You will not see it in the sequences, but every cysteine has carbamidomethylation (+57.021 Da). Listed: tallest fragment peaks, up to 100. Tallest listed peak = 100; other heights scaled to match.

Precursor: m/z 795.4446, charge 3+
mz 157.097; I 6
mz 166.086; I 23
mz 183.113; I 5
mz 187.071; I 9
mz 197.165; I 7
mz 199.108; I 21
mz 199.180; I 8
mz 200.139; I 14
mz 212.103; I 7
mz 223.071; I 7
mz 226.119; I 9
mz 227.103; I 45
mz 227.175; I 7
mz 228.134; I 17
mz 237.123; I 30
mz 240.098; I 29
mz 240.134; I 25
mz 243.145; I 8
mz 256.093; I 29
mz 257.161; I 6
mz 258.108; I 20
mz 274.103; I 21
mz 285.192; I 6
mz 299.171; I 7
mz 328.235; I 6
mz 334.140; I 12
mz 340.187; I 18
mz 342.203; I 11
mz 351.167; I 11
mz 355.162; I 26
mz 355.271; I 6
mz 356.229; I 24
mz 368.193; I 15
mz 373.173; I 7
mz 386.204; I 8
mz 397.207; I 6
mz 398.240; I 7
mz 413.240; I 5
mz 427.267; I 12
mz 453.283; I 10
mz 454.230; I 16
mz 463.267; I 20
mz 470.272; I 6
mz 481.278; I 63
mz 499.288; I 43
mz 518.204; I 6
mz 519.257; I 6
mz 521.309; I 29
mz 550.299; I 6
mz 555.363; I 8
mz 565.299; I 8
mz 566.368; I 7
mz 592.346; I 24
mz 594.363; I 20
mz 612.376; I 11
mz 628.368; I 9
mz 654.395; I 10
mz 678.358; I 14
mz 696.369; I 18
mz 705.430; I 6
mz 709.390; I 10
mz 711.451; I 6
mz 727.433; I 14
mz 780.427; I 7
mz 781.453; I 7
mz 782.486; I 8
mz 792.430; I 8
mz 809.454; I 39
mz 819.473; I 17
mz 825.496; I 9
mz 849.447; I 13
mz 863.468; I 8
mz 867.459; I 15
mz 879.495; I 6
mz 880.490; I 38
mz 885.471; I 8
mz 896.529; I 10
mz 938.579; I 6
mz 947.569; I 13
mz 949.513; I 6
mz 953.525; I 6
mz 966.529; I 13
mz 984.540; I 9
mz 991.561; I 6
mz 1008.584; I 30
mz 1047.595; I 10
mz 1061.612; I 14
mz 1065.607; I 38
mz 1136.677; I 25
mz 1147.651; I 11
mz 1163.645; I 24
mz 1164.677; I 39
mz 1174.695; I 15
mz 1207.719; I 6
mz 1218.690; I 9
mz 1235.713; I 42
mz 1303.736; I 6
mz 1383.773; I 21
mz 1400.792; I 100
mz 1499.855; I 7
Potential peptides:
  EQKLIDASVPELNKNIAKGVAF (confidence 99%)
PTMs: none | Chemical formula: C107H178N28O33 | Monoisotopic mass: 2383.3111 Da | Mass error: +0.4 ppm | Explained intensity: 53% | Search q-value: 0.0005 | From protein: Malate dehydrogenase, mitochondrial (mdh-2, O02640) | Protein positions: 316-337
Peaks accounted for: 166.086: y1, 228.134: internal-GVA, 237.123: y2, 240.098: b2-H2O, 256.093: internal-DAS-H2O, 257.161: internal-AKG, 258.108: b2, 274.103: internal-DAS, 285.192: internal-KGV, 299.171: internal-NIA, 340.187: internal-PEL, 342.203: internal-LID, 355.271: internal-KLI, 356.229: internal-LNK, 368.193: b3-H2O, 373.173: internal-DASV, 386.204: b3, 413.240: internal-LIDA, 427.267: internal-KNIA, 454.230: internal-PELN, 470.272: internal-LNKN, 481.278: b4-H2O, 499.288: b4, 521.309: y5, 592.346: y6, 594.363: b5-H2O, 612.376: b5, 696.369: internal-PELNKN, 705.430: y7, 709.390: b6-H2O, 780.427: b7-H2O, 819.473: y8, 867.459: b8-H2O, 885.471: b8, 947.569: y9, 966.529: b9-H2O, 984.540: b9, 991.561: y19-NH3^2, 1061.612: y10, 1065.607: b20-H2O^2, 1174.695: y11, 1303.736: y12, 1383.773: y13-NH3, 1400.792: y13, 1499.855: y14

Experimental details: The sample was sourced from Caenorhabditis elegans. Protease: chymotrypsin.